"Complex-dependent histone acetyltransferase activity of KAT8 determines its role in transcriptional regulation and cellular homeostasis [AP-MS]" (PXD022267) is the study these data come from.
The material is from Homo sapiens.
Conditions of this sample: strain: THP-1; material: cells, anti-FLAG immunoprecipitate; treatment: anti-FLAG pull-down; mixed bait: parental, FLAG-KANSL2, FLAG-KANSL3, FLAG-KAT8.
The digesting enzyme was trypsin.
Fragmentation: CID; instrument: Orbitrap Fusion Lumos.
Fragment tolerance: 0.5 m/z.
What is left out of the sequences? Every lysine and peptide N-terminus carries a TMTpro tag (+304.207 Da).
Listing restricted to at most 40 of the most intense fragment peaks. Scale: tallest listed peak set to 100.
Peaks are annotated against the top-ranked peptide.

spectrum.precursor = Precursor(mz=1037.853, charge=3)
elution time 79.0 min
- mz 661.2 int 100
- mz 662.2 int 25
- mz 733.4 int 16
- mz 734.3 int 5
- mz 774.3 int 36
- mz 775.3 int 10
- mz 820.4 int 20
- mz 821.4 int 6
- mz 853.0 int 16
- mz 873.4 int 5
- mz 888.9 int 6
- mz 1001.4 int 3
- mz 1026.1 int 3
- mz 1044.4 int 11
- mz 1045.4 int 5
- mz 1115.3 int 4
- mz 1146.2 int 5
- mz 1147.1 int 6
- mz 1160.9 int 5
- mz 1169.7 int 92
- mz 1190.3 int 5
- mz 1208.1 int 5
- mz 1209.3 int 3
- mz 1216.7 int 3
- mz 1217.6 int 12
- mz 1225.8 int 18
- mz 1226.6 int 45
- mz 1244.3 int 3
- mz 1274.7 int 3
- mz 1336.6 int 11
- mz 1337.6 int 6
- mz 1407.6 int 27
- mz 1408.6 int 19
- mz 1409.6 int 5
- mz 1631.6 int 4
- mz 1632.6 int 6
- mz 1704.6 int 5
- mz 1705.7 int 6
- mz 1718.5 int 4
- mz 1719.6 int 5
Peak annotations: {"661.2": "y6", "774.3": "y7", "873.4": "y8", "1001.4": "y9", "1704.6": "y16", "853.0": "y16^2+", "733.4": "b4", "820.4": "b5", "1336.6": "b11", "1407.6": "b12", "1169.7": "b21^2+", "1225.8": "b22^2+", "1274.7": "b23^2+", "1217.6": "b22-18^2+ or b22-17^2+", "662.2": "y6 13C", "734.3": "b4 13C", "775.3": "y7 13C", "821.4": "b5 13C", "1337.6": "b11 13C", "1408.6": "b12 13C"}
What it could be:
1. ITTLSPM[Oxidation]GSGAAPSEESSSQVLPSSSQR (prob. 90%)
PTMs: oxidation on M7
Calculated monoisotopic mass: 3110.5362 Da
Explained intensity: 76%
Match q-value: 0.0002
Protein match: KAT8 regulatory NSL complex subunit 3 (KANSL3, Q9P2N6)
Position in protein: 872-899
Species: Homo sapiens